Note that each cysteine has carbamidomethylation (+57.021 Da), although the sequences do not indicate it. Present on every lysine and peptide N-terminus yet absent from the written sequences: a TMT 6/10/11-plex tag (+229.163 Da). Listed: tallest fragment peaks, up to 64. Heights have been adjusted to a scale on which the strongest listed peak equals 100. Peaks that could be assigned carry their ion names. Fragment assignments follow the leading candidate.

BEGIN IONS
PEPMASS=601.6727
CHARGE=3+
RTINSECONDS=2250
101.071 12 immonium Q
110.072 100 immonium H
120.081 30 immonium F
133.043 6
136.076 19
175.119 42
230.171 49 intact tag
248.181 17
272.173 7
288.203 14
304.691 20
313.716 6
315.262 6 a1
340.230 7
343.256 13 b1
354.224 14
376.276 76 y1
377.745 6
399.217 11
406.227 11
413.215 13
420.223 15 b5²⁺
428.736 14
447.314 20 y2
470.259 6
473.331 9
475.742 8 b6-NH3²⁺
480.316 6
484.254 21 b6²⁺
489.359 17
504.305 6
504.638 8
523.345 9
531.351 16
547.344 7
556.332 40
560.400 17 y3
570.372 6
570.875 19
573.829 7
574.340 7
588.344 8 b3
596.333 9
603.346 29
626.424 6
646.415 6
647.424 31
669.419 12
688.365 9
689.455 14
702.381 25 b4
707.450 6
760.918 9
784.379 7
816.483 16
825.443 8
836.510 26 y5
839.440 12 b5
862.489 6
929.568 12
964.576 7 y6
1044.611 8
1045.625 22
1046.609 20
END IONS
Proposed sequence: LMNNHQFELAK
Reliability: confident
Could also be: none
Mods: only the fixed ones
Calculated monoisotopic mass: 1801.9915 Da
Error: +2.7 ppm
Bonds covered: 8 of 10
Species: Rattus norvegicus

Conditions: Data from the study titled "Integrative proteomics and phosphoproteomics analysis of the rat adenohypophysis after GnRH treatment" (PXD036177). The sample was prepared from Rattus norvegicus. The study asks how gonadotropin-releasing hormone (GnRH) stimulation changes protein abundance and protein phosphorylation in the rat adenohypophysis, in relation to FSH synthesis and secretion. Male rats received a GnRH analog (gonadorelin) or served as negative controls, three pooled replicates per group. Samples were TMT-labelled, combined, fractionated by high-pH HPLC and analysed for the proteome and an IMAC-enriched phosphoproteome. The protease used was trypsin. Instrument: Q Exactive HF, HCD.